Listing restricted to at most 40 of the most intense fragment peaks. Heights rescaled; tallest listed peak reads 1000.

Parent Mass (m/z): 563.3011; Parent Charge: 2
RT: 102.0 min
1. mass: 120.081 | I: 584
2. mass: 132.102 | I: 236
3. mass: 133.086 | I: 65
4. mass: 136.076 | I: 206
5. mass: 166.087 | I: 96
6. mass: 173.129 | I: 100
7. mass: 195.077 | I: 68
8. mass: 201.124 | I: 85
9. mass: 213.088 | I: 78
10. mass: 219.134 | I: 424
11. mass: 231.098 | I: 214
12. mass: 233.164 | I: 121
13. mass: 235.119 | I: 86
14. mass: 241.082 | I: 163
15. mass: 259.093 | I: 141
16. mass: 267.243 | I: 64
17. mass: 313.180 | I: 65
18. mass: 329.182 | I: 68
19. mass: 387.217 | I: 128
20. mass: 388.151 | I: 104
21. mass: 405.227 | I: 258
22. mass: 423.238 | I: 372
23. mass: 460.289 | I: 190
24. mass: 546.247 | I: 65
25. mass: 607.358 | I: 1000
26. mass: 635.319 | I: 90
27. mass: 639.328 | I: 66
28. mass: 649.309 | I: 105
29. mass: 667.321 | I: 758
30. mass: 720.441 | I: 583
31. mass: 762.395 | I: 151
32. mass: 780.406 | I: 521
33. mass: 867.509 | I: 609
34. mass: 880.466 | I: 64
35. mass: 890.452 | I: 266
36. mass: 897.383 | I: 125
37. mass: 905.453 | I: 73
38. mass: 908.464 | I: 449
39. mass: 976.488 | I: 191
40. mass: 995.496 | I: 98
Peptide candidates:
1. EEFLFRTAL 99%
Modified residues: none
Theoretical neutral mass: 1124.5866 Da
Precursor mass error: +0.9 ppm
Matched intensity: 49%
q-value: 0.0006
Protein match: TBC1 domain family member 14 (TBC1D14, Q9P2M4)
Residues: 612-620
Taxon: Homo sapiens
Precursor neutral mass: 1124.588 Da
Residues the ladder does not order: R6-A8
Interpreted peaks:
* 120.081 = immonium F
* 132.102 = y1
* 231.098 = a2
* 241.082 = b2-H2O
* 259.093 = b2
* 387.217 = FRT-H2O internal
* 388.151 = b3-H2O
* 405.227 = FRT internal
* 460.289 = y4
* 607.358 = y5
* 720.441 = y6
* 867.509 = y7
* 905.453 = b7-H2O
* 976.488 = b8-H2O
Apparently also in the isolation window: HPIDGFLQSL (2+), giving y2 219.134, b2 235.119, b6 667.321, b7 780.406, b8 908.464, b9 995.496

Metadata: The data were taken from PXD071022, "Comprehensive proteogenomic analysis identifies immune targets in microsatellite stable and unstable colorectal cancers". The specimen is from Homo sapiens. Frozen tumour tissue was homogenised and lysed in CHAPS. MHC I complexes were immunoprecipitated with W6/32, eluted with acid and peptides desalted on C18 stage tips. Runs used a nanoLC Aurora 25 cm C18 column with a 106 min gradient on an Orbitrap Ascend in DDA mode. Experimental condition: material: primary tumor tissue (rectum); clinical group: rectum adenocarcinoma; extract: HLA class I peptides (W6/32 immunoprecipitation). Take into account that no protease digestion was applied to these peptides. Instrument used: Orbitrap Ascend.